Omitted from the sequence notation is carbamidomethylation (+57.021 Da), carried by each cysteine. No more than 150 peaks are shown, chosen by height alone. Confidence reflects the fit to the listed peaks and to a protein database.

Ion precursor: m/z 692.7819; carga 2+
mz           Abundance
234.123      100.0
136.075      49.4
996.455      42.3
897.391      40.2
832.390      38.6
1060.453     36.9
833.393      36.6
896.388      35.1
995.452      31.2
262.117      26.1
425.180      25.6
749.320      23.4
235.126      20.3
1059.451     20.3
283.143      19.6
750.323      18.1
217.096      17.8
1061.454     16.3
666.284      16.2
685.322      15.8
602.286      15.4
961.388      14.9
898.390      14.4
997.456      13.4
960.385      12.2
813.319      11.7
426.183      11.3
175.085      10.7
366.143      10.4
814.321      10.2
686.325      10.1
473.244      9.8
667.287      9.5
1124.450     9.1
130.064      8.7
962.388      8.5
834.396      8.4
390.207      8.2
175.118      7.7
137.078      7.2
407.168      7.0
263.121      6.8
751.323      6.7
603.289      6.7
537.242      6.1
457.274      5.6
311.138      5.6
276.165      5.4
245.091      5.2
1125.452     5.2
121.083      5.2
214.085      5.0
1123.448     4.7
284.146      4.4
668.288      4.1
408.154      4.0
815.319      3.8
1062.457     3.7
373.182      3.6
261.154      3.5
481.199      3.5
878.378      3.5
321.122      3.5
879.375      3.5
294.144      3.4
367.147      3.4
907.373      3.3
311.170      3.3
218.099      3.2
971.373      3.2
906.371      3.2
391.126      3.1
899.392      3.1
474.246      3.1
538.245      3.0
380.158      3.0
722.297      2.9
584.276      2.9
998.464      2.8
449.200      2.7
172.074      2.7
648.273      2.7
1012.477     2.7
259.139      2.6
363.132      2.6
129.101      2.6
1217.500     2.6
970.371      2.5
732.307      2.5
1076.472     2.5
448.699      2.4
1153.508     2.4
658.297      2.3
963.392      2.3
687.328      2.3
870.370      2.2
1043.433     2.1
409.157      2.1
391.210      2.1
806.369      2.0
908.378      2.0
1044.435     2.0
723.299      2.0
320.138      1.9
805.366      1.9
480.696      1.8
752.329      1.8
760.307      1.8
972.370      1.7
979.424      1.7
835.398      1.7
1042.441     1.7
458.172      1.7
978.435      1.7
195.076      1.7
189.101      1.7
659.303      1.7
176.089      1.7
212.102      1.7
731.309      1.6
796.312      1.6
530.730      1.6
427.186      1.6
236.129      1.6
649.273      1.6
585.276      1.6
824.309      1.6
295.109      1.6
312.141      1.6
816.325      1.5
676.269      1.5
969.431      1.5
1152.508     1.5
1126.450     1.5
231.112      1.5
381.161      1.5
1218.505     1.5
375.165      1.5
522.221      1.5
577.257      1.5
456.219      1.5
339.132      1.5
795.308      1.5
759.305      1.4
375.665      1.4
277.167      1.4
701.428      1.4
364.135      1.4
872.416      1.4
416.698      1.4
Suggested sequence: NFYFM[+15.9949]EM[+15.9949]NTR (0.99)
Mods: oxidation on M5 and oxidation on M7
Molecular formula: C60H85N15O19S2
Calculated mass: 1383.5588 Da
Precursor mass error: -6.9 ppm
Explained intensity: 52%
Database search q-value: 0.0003
Protein: Biotin carboxylase (Fjoh_0644, A5FM87)
Location: 283-292
Observed mass: 1383.549 Da
Order taken from the database: N1-F2
Explained peaks: 175.118 [y1]; 276.165 [y2]; 390.207 [y3]; 537.242 [y4]; 666.284 [y5]; 813.319 [y6]; 960.385 [y7]; 480.696 [y7(2+)]; 1123.448 [y8]; 262.117 [b2]; 425.180 [b3]; 259.139 [y2-17]; 373.182 [y3-17]; 473.244 [y4-64]; 602.286 [y5-64]; 648.273 [y5-18]; 749.320 [y6-64]; 795.308 [y6-18]; 896.388 [y7-64]; 448.699 [y7-64(2+)]; 1059.451 [y8-64]; 245.091 [b2-17]; 408.154 [b3-17]; 234.123 [a2]; 363.132 [M[+15.9949]NT internal]; 391.126 [EM[+15.9949]N internal]; 458.172 [YFM[+15.9949] internal]; 136.075 [imm(Y)]; 137.078 [imm(Y) isotope]; 235.126 [a2 isotope]; 236.129 [a2 2nd isotope]; 263.121 [b2 isotope]; 277.167 [y2 isotope]; 364.135 [M[+15.9949]NT internal isotope]; 391.210 [y3 isotope]; 409.157 [b3-17 isotope]; 426.183 [b3 isotope]; 427.186 [b3 2nd isotope]; 449.200 [y7-64(2+) isotope]; 474.246 [y4-64 isotope]; 538.245 [y4 isotope]; 603.289 [y5-64 isotope]; 649.273 [y5-18 isotope]; 667.287 [y5 isotope]; 668.288 [y5 2nd isotope]; 750.323 [y6-64 isotope]; 751.323 [y6-64 2nd isotope]; 752.329 [y6-64 3rd isotope]; 814.321 [y6 isotope]; 815.319 [y6 2nd isotope]; 816.325 [y6 3rd isotope]; 897.391 [y7-64 isotope]; 898.390 [y7-64 2nd isotope]; 899.392 [y7-64 3rd isotope]

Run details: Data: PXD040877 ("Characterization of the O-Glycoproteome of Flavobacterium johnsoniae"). The sample was sourced from Flavobacterium johnsoniae UW101. Recorded for this sample: strain: UW101; material: soluble fraction; extract: SDS-PAGE gel bands, trypsin digest. Proteins were digested with trypsin. The instrument used was Orbitrap Fusion Lumos.